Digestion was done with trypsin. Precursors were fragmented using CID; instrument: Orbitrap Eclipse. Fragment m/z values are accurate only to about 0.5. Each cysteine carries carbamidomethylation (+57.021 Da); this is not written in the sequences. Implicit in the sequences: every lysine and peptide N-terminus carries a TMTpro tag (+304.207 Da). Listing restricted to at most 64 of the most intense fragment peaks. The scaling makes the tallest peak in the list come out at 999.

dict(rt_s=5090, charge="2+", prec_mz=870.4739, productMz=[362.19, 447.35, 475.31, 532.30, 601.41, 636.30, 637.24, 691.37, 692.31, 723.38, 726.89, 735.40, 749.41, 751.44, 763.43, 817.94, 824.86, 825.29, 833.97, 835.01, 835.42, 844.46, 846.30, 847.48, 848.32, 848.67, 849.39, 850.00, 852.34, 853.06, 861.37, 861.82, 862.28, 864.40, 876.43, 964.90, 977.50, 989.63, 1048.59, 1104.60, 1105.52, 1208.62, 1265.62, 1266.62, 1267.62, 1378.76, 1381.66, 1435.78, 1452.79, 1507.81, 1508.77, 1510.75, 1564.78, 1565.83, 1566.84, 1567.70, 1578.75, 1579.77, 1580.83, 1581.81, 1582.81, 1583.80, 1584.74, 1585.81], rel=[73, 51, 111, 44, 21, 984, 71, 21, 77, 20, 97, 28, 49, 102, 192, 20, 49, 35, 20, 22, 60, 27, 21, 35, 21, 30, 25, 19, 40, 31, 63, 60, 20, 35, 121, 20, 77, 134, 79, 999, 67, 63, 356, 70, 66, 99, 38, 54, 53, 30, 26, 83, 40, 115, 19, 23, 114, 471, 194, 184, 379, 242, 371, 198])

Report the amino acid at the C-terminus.
It is arginine (R).

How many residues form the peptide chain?
13 residues long.

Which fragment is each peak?
636.30 y5
751.44 y6 +D
864.40 y7 +L
977.50 y8 +I
1048.59 y9 +A
1208.62 y10 +C
1265.62 y11 +G
1378.76 y12 +I
362.19 b1 +G
475.31 b2 +I
532.30 b3 +G
692.31 b4 +C
763.43 b5 +A
876.43 b6 +I
989.63 b7 +L
1104.60 b8 +D
1267.62 b9 +Y
1381.66 b10 +N
1452.79 b11 +A
1565.83 b12 +L
847.48 y7-NH3
1435.78 b11-NH3
447.35 a2
735.40 a5
861.37 p-H2O^2
637.24 y5 iso1
848.32 y7-NH3 iso1
1105.52 b8 iso1
1266.62 y11 iso1
1566.84 b12 iso1

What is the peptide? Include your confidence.
- GIGCAILDYNALR | 0.99

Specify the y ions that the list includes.
y5, y6, y7, y8, y9, y10, y11 and y12.